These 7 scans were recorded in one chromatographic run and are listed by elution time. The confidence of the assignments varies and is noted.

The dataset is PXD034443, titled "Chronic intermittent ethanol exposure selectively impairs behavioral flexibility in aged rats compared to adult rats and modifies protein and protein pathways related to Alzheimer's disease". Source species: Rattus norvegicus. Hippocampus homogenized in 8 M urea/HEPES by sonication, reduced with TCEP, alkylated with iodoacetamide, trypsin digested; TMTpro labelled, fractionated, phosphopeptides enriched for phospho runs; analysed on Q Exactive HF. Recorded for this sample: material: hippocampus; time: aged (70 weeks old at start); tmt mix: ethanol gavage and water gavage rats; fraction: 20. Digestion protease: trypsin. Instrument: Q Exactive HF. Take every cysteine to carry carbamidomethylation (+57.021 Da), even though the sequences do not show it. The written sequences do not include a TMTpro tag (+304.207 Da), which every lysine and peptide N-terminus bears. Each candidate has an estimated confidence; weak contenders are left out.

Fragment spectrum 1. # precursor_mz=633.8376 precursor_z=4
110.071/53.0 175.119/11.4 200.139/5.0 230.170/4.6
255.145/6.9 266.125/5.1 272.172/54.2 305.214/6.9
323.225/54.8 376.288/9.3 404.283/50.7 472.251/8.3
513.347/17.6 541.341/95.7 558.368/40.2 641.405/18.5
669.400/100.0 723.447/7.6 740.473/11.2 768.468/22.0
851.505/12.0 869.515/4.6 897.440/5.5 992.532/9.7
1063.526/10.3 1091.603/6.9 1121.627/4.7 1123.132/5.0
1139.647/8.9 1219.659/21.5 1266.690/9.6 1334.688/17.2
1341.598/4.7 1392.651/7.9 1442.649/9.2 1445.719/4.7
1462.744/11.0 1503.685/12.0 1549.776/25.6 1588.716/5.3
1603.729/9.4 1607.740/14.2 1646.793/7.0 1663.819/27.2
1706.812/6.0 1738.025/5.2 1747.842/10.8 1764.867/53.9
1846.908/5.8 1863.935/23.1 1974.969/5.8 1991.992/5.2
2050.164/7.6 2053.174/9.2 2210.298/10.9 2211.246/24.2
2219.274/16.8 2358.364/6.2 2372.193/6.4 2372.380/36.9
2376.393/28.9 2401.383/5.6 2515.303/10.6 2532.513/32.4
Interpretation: no peptide assigned

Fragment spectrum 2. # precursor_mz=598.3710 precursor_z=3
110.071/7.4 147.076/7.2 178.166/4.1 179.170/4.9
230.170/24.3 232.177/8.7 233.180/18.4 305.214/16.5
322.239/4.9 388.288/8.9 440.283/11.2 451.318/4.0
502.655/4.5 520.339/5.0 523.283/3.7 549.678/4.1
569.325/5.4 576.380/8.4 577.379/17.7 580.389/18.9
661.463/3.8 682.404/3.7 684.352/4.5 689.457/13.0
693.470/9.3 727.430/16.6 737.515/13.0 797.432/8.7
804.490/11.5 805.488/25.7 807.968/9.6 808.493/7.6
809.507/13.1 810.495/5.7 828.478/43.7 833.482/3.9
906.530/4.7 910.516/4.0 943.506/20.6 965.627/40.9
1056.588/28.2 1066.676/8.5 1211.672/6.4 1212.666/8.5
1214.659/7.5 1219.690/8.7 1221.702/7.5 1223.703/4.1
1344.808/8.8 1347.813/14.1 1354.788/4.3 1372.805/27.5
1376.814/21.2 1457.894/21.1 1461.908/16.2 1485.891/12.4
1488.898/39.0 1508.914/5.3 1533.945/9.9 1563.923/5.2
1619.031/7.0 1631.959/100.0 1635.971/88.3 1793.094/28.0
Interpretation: KLTDFEK [low, 50%]; alternatively something else [low, 50%]
Identified fragments: 305.214 -> whole tag, 451.318 -> y1+, 727.430 -> y3+, 737.515 -> b1+, 943.506 -> y5+, 1056.588 -> y6+, 1066.676 -> b4+, 1793.094 -> precursor+

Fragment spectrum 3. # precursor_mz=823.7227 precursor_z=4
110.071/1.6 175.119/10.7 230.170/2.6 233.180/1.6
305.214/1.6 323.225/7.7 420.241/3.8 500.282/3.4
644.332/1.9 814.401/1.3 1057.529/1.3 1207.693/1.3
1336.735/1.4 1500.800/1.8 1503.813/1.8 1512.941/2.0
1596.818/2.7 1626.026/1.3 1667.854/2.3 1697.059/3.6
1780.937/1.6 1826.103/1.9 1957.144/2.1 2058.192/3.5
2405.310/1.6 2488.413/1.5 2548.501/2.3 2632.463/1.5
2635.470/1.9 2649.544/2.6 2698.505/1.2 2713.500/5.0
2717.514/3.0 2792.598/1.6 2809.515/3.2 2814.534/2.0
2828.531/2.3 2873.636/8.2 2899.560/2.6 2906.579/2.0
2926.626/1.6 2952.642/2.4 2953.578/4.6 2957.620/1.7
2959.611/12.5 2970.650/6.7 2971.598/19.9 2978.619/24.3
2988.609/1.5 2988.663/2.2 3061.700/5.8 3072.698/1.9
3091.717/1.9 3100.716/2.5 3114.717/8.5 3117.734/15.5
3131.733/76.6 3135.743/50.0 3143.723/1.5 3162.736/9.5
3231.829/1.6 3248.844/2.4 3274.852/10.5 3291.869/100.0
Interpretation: no reliable match

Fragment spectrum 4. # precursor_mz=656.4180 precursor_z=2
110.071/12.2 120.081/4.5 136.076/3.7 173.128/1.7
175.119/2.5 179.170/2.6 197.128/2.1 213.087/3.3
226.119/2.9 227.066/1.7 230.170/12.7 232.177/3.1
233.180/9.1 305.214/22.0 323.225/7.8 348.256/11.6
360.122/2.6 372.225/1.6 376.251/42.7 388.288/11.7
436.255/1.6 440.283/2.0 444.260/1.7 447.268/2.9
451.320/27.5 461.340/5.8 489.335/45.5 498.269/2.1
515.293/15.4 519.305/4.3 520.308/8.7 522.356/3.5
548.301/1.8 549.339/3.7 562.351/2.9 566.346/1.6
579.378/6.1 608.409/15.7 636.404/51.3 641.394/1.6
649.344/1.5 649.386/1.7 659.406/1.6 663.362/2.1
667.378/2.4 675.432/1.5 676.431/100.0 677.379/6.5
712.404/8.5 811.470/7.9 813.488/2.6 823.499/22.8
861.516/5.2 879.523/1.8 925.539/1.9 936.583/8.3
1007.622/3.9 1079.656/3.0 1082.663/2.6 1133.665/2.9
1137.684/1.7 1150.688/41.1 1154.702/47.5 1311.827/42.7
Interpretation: AIMLGAK [moderate, 70%]; alternatively something else [very low, 30%]
Identified fragments: 305.214 -> whole tag, 348.256 -> a1+, 376.251 -> b1+, 451.320 -> y1+, 461.340 -> a2+, 489.335 -> b2+, 522.356 -> y2+, 562.351 -> y3-NH3+, 579.378 -> y3+, 675.432 -> y4-NH3+, 823.499 -> y5+, 861.516 -> b6+, 936.583 -> y6+, 1311.827 -> precursor+

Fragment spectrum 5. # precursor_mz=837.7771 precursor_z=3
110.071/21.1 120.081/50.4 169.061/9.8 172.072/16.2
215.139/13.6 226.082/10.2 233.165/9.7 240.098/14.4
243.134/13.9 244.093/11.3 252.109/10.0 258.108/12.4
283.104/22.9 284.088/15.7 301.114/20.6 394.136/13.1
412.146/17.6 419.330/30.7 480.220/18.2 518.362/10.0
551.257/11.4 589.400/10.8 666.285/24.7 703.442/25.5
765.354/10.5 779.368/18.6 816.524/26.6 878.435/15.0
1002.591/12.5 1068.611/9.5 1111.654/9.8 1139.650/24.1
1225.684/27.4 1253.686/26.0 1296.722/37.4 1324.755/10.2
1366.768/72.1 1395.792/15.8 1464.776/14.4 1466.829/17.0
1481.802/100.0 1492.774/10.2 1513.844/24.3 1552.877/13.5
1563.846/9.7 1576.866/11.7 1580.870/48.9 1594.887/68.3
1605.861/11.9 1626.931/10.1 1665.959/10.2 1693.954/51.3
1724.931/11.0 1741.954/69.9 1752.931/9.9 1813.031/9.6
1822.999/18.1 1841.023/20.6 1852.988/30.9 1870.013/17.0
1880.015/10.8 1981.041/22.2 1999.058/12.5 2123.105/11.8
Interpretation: no peptide assigned

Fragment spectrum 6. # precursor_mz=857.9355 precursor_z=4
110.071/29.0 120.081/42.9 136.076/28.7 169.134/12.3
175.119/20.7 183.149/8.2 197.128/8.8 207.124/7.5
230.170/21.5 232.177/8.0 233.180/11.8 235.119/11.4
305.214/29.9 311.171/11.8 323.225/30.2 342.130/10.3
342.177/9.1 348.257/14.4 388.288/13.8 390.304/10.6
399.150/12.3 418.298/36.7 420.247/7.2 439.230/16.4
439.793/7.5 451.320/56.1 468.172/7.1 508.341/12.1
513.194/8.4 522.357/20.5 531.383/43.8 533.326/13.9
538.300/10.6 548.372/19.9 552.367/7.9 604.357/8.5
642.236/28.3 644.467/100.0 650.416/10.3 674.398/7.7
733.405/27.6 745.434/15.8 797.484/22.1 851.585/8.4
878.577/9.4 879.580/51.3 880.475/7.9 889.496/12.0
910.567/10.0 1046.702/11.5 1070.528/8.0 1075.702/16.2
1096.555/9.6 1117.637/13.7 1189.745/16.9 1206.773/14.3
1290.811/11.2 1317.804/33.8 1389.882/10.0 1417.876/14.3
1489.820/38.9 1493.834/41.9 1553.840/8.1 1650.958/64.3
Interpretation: no reliable match

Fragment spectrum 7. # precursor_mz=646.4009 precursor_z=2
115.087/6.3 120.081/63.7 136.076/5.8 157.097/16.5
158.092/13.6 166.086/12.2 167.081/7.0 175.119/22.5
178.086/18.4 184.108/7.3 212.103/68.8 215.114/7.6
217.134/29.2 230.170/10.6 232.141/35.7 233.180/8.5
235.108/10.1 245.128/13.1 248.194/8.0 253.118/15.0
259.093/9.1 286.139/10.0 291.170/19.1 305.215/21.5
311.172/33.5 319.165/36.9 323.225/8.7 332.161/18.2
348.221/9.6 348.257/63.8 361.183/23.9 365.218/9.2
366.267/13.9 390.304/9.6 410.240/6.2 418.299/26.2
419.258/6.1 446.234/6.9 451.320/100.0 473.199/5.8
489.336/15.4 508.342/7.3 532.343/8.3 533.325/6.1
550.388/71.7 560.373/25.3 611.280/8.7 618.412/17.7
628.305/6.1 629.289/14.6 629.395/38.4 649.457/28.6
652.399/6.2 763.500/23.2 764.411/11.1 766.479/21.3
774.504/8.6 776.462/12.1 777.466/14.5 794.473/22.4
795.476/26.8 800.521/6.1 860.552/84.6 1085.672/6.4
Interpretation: none found